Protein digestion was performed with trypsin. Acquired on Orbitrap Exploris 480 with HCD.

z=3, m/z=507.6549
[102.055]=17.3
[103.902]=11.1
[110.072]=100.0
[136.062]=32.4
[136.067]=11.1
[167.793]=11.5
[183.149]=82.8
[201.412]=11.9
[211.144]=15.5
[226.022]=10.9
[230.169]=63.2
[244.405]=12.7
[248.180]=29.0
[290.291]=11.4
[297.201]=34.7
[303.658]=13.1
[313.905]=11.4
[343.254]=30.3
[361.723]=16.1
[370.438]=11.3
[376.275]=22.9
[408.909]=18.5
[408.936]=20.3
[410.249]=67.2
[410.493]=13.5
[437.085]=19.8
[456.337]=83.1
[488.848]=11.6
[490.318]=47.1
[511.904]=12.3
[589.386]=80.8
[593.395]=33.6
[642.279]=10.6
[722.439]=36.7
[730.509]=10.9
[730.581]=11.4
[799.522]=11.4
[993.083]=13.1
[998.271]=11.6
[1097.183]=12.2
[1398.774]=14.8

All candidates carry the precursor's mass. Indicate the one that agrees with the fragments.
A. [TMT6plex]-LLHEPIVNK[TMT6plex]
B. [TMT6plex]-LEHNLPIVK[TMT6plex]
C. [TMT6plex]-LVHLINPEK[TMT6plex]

A.

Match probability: 0.99
Peaks accounted for: 110.072: Imm-H; 456.337: b2; 183.149: int PI-CO; 589.386: y3; 410.249: b5^2; 230.169: whole tag; 490.318: y2; 722.439: b4; 297.201: b3^2; 593.395: b3; 343.254: b1; 376.275: y1; 102.055: Imm-E; 361.723: b4^2; 211.144: int PI; 799.522: y5